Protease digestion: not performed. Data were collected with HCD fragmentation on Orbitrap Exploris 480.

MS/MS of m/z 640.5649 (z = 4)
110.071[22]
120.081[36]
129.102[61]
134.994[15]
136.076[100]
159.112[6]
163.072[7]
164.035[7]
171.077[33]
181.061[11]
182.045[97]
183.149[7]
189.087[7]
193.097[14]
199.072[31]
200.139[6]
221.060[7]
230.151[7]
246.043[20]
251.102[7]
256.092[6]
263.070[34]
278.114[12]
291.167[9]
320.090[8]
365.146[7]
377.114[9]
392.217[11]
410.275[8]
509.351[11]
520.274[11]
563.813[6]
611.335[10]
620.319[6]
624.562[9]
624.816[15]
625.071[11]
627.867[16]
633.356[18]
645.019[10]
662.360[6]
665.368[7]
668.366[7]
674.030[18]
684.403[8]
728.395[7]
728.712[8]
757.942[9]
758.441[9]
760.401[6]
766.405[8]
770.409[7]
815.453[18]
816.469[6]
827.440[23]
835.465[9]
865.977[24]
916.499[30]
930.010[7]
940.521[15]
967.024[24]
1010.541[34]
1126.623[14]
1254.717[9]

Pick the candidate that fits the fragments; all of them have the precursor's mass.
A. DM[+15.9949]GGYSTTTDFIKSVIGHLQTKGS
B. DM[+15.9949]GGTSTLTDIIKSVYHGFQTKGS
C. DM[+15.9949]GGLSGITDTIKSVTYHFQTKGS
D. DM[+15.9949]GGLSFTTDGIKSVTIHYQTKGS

(A)
Tally of matched b and y ions: 26 for A, 9 for B, 9 for C and 9 for D.

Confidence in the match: very strong, 99%
Peaks accounted for:
mz,ion
163.072,y2
291.167,y3
392.217,y4
520.274,y5
633.356,y6
770.409,y7
827.440,y8
940.521,y9
1126.623,y11
563.813,y11 2+
1254.717,y12
627.867,y12 2+
684.403,y13 2+
757.942,y14 2+
815.453,y15 2+
865.977,y16 2+
916.499,y17 2+
611.335,y17 3+
967.024,y18 2+
645.019,y18 3+
1010.541,y19 2+
674.030,y19 3+
766.405,y22 3+
263.070,b2
320.090,b3
377.114,b4
199.072,b2-CH4SO
256.092,b3-CH4SO
624.562,precursor-CH4SO 4+
171.077,int(ST-H2O)
189.087,int(ST)
230.151,int(TK)
251.102,int(YS)
278.114,int(GGY)
365.146,int(GGYS)
110.071,H immonium
120.081,F immonium
136.076,Y immonium
624.816,precursor-CH4SO 4+ 13C
625.071,precursor-CH4SO 4+ 13C2
758.441,y14 2+ 13C